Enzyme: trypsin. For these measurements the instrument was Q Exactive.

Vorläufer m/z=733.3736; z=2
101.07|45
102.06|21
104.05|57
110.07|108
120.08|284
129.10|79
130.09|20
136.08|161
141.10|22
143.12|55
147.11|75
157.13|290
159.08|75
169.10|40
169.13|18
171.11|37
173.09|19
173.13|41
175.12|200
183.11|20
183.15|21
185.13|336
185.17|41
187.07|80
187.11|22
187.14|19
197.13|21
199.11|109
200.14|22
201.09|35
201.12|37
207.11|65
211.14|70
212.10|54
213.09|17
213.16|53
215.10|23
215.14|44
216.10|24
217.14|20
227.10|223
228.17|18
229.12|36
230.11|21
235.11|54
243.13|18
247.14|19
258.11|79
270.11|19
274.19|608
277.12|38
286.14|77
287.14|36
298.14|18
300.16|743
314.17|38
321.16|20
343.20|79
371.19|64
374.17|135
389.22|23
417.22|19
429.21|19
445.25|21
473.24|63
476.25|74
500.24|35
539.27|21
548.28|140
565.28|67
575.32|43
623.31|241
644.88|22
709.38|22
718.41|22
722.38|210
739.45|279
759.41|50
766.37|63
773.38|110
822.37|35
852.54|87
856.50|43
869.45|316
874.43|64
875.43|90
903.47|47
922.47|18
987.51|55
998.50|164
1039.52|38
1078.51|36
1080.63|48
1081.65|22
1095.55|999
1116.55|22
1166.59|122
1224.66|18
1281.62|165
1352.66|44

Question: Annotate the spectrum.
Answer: 175.12 (y1) | 274.19 (y2) | 389.22 (y3) | 476.25 (y4) | 623.31 (y5) | 722.38 (y6) | 869.45 (y7) | 998.50 (y8) | 1095.55 (y9) | 548.28 (y9++) | 1166.59 (y10) | 1281.62 (y11) | 1352.66 (y12) | 185.13 (b2) | 300.16 (b3) | 371.19 (b4) | 1078.51 (y9-NH3) | 539.27 (y9-H2O++) | 157.13 (a2) | 343.20 (a4) | 141.10 (AP-CO internal) | 159.08 (AD-CO internal) | 169.10 (AP internal) | 187.07 (AD internal) | 187.11 (DV-CO internal) | 199.11 (PE-CO internal) | 207.11 (FS-CO internal) | 215.10 (DV internal) | 227.10 (PE internal) | 235.11 (FS internal) | 247.14 (FV internal) | 258.11 (ADA internal) | 277.12 (EF internal) | 298.14 (APE internal) | 374.17 (PEF internal) | 473.24 (PEFV internal) | 102.06 (Imm-E) | 120.08 (Imm-F)

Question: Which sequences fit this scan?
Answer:
1) LADAPEFVFSDVR, probability 99%

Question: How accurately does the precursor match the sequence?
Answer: Since the calculated m/z is 733.3697, the error works out to +5.3 ppm.

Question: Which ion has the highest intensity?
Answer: m/z 1095.55, ion y9, the last 9 residues (PEFVFSDVR), charge 1+.